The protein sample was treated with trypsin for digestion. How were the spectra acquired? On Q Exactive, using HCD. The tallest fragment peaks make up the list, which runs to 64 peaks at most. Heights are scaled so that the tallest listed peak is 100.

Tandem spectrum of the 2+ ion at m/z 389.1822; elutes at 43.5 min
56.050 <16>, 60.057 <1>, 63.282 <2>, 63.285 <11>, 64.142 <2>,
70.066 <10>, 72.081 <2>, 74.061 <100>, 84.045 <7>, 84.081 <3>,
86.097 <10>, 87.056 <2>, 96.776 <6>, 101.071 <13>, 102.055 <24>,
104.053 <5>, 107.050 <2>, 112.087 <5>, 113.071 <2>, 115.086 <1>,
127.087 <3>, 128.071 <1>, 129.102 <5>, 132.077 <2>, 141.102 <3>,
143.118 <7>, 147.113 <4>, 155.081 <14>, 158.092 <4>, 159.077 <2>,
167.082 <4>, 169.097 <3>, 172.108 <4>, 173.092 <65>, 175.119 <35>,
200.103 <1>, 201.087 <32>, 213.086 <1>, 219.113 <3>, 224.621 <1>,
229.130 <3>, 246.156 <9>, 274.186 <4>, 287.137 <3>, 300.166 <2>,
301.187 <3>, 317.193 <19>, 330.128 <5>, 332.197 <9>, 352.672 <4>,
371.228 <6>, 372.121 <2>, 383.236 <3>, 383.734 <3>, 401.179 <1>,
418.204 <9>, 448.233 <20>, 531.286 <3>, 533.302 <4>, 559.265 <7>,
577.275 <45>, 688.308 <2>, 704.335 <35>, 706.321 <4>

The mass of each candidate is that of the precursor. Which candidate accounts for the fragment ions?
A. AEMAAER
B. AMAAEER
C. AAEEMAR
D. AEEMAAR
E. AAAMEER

It is D, AEEMAAR. The matched b and y ions number 4 for A, 2 for B, 3 for C, 9 for D and 2 for E.

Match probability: 99%
Identified fragments: y1 +R (175.12), y2 +A (246.16), y3 +A (317.19), y4 +M (448.23), y4^2 (224.62), y5 +E (577.28), y6 +E (706.32), b2 +AE (201.09), b3 +E (330.13), y1-NH3 (158.09), y2-NH3 (229.13), y3-NH3 (300.17), y5-H2O (559.27), y6-H2O (688.31), a2 (173.09), immonium E-H2O (84.05), immonium E (102.06), immonium M (104.05), immonium R-NH3 (112.09)